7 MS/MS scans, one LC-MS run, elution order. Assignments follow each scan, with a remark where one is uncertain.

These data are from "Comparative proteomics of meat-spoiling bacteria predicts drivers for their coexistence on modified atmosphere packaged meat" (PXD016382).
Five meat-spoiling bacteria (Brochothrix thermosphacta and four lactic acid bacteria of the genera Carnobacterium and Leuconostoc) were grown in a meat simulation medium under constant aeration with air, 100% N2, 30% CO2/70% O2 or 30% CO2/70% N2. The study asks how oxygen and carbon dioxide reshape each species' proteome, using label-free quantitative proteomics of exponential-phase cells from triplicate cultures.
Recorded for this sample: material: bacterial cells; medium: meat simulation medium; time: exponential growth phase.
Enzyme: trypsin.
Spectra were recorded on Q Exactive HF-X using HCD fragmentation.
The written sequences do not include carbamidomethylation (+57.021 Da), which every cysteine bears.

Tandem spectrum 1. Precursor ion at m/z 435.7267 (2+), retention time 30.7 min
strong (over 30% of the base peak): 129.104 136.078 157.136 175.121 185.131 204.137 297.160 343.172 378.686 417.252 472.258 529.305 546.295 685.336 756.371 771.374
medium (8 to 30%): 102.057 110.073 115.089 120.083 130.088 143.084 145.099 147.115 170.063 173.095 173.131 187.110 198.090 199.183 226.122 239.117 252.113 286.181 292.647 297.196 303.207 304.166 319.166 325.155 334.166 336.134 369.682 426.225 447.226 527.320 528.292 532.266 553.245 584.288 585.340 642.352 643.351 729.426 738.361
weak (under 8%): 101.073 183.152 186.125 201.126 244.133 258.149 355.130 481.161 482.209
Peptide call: VN[-17.0265]GAELER, 70%
Precursor neutral mass: 869.439 Da
Identified fragments:
imm E 102.057
y(1) 175.121
a(3) 226.122
a(4) 297.160
y(2) 304.166
b(4) 325.155
y(3) 417.252
y(4) 546.295
y(7) 771.374

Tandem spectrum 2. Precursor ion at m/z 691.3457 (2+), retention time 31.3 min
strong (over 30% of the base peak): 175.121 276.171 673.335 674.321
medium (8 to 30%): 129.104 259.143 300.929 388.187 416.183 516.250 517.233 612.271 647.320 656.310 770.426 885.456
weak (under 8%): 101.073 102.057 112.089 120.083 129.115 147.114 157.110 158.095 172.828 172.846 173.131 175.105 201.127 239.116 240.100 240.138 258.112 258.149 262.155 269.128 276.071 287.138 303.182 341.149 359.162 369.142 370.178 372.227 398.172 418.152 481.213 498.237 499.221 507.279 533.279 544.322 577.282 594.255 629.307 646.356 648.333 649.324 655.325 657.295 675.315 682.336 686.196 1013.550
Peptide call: AN[-17.0265]AEKDPEAGLQR, 60%
Precursor neutral mass: 1380.677 Da
Identified fragments:
imm Q 101.073
imm E 102.057
imm R-NH3 112.089
imm R 129.115
y(1)-H2O 157.110
y(1)-NH3 158.095
y(1) 175.121
b(3) 240.100
internal EAG 258.112
y(2) 303.182
a(4) 341.149
b(4) 369.142
y(9)^2 507.279
y(5) 544.322
b(6)-H2O 594.255
b(6) 612.271
y(12)-NH3^2 647.320
p-H2O^2 682.336
y(7) 770.426
y(8) 885.456
y(9) 1013.550

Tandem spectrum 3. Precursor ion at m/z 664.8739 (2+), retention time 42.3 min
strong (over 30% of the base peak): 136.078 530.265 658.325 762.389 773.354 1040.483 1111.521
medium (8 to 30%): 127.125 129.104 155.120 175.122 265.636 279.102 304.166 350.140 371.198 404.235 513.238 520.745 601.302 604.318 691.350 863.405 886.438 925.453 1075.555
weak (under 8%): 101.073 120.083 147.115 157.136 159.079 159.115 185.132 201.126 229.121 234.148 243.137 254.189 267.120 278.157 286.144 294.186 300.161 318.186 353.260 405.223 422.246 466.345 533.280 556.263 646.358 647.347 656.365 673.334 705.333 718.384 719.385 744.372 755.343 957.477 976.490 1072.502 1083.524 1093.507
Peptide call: no reliable match
Precursor neutral mass: 1327.733 Da

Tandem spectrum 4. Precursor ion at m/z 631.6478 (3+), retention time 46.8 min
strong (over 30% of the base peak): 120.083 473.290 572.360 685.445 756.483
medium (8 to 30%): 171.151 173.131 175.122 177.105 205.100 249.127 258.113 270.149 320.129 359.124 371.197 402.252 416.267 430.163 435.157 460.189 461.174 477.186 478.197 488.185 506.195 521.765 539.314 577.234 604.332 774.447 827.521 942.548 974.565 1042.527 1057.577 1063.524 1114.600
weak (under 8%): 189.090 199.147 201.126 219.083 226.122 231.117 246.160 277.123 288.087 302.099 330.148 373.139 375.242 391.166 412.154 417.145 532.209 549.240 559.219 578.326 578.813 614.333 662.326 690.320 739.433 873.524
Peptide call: EFAM[+15.9949]ATALN[+0.9840]GMSLHGGLR, 75%
Precursor neutral mass: 1891.922 Da
Identified fragments:
imm F 120.083
y(1) 175.122
a(2) 249.127
b(2) 277.123
b(3)-H2O 330.148
y(4) 402.252
b(4)-H2O 477.186
y(10)^2 521.765
y(5) 539.314
y(7) 739.433
y(10) 1042.527

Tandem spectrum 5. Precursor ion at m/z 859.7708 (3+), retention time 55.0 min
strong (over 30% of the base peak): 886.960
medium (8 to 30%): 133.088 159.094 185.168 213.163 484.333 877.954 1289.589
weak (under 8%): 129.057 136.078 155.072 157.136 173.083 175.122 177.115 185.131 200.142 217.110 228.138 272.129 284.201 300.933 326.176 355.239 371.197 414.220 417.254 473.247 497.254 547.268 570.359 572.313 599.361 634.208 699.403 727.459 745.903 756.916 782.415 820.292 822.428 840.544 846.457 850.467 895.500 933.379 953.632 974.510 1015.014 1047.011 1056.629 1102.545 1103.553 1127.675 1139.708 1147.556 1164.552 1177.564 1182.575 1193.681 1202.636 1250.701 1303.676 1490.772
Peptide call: VLAAEPDLFVLDEPTTGM[+15.9949]DKENR picked at isotope +1, 70%
Precursor neutral mass: 2576.291 Da (M+1 peak)
Identified fragments:
y(1) 175.122
a(2) 185.168
b(2) 213.163
b(3) 284.201
b(4) 355.239
y(18)-CH4SO^2 1015.014
y(18)^2 1047.011
y(10) 1164.552
y(21)^2 1182.575

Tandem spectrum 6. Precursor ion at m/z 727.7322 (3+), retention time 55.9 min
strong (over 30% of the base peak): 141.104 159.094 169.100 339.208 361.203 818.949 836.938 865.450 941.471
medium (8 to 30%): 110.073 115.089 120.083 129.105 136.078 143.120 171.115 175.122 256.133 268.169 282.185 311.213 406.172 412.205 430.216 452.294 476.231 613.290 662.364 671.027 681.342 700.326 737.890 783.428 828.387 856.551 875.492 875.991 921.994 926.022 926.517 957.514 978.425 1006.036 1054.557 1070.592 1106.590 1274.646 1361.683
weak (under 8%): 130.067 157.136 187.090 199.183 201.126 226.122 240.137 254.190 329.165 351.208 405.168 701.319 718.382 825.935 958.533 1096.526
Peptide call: VAPAIGPTLSGYIIQSHDWR, 99%
Bond coverage: 16 of 19
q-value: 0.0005
Precursor neutral mass: 2180.175 Da
Identified fragments:
imm H 110.073
imm Y 136.078
internal AP-CO 141.104
a(2) 143.120
imm W 159.094
internal AP 169.100
b(2) 171.115
y(1) 175.122
internal LS 201.126
internal APA 240.137
internal GPT 256.133
b(3) 268.169
internal PAI 282.185
a(4) 311.213
b(4) 339.208
y(2) 361.203
b(5) 452.294
y(3) 476.231
y(4) 613.290
y(18)^3 671.027
y(11)^2 681.342
y(5) 700.326
y(12)^2 737.890
y(6) 828.387
y(14)^2 836.938
y(15)^2 865.450
y(16)^2 921.994
y(7) 941.471
y(17)^2 957.514
y(18)^2 1006.036
y(8) 1054.557
y(10) 1274.646
y(11) 1361.683

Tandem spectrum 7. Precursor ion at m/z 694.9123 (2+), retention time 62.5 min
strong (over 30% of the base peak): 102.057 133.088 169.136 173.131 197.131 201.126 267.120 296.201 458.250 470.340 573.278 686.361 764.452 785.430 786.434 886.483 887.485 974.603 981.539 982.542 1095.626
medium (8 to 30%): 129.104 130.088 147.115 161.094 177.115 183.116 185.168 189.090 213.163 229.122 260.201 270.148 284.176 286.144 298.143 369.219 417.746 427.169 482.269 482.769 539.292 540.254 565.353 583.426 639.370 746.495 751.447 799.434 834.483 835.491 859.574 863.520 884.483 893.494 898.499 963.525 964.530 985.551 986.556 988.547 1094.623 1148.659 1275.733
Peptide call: IN[+0.9840]SVDLYLPILK, 90%
Bond coverage: 9 of 11
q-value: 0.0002
Precursor neutral mass: 1387.810 Da
Identified fragments:
y(1)-H2O 129.104
y(1)-NH3 130.088
y(1) 147.115
a(2) 201.126
b(2) 229.122
y(2) 260.201
b(3)-H2O 298.143
y(4) 470.340
y(5) 583.426
y(6) 746.495
y(7) 859.574
y(8) 974.603
y(11) 1275.733